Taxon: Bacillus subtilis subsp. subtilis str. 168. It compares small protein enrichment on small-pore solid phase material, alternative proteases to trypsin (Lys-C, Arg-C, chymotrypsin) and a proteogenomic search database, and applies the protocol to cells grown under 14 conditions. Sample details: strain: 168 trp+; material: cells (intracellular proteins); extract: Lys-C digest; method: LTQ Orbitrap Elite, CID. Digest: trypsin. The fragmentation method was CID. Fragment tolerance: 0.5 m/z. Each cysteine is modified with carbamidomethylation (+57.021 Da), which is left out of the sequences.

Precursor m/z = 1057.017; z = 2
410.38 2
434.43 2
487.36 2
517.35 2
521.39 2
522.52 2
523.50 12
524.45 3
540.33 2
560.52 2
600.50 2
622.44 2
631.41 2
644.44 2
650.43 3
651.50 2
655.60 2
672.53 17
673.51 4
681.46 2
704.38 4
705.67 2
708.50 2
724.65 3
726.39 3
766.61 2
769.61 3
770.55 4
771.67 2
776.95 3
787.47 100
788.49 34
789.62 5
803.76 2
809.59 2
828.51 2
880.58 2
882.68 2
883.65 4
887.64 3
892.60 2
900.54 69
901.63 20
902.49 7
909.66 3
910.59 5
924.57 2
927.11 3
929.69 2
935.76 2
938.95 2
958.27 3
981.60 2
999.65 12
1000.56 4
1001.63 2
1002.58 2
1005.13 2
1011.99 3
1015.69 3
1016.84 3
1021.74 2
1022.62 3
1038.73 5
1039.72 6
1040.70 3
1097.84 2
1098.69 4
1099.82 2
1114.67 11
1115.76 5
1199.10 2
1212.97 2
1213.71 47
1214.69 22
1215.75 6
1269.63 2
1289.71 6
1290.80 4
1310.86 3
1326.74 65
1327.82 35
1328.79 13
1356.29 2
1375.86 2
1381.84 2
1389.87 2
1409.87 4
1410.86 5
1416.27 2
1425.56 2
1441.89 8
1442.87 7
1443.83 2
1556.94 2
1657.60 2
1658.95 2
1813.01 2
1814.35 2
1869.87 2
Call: ISVRTDDPDVDPVGSCVGPK
Match confidence: confident
Competing matches: none
Molecular formula: C88H145N25O33S
Explained intensity: 69%
Bond coverage: 9 of 19
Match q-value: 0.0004
Residues whose order the peaks leave open: I1-D6, P8-D9, G14-V17, P19-K20
Matched peaks:
672.53	b6
673.51	b6 13C
704.38	y7
769.61	b7-H2O
770.55	b7-NH3
771.67	b7-NH3 13C
787.47	b7
788.49	b7 13C
900.54	y9
901.63	y9 13C
981.60	b9-H2O
999.65	b9
1015.69	y10
1098.69	b10
1099.82	b10 13C
1114.67	y11
1115.76	y11 13C
1213.71	b11
1214.69	b11 13C
1310.86	b12
1326.74	y13
1327.82	y13 13C
1409.87	b13
1441.89	y14
1442.87	y14 13C
1813.01	b17
1869.87	b18